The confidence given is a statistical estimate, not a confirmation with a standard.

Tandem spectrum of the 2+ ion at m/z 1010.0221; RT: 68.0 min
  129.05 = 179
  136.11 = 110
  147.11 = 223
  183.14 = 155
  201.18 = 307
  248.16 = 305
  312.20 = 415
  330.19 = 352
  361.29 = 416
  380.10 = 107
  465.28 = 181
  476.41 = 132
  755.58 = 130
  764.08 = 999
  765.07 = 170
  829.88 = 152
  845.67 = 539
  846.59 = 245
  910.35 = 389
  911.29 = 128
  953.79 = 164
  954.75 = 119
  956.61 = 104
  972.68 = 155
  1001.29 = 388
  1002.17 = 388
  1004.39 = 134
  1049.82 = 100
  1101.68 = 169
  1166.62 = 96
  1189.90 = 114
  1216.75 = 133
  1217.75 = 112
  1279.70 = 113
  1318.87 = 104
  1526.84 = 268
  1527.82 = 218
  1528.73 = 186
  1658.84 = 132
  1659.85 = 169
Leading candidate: LSEYPNVDELRNLDLTK (confidence 0.99)
Mods: none; Monoisotopic mass: 2018.0320 Da; Explained intensity: 75%; Cleavages seen: 11 of 16; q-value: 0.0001; From protein: Rho guanine nucleotide exchange factor 12 (Arhgef12, Q8R4H2); Observed mass: 2018.030 Da; Order not fixed by the main ion series: P5-V7, L10-L13
Interpreted peaks: y1-H2O 129.05, imm Y 136.11, y1 147.11, b2-H2O 183.14, b2 201.18, y2 248.16, b3-H2O 312.20, b3 330.19, y3 361.29, a4 465.28, y4 476.41, y13++ 764.08, b14++ 829.88, y14++ 845.67, y15++ 910.35, y16++ 953.79, y8 972.68, precursor-H2O++ 1001.29, y9 1101.68, y10 1216.75, y10 isotope 1217.75, y13 1526.84, y13 isotope 1527.82, b14 1658.84, b14 isotope 1659.85

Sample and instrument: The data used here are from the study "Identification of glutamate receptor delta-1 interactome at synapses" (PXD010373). In terms of species, the sample is from Mus musculus. Recorded for this sample: strain: Swiss; material: brain synaptic membrane fraction; time: postnatal day 15; extract: immunoprecipitation, on-bead tryptic digest. Digested with trypsin. Fragmentation: HCD; instrument: Orbitrap Fusion Lumos. Fragment m/z values are accurate only to about 0.5.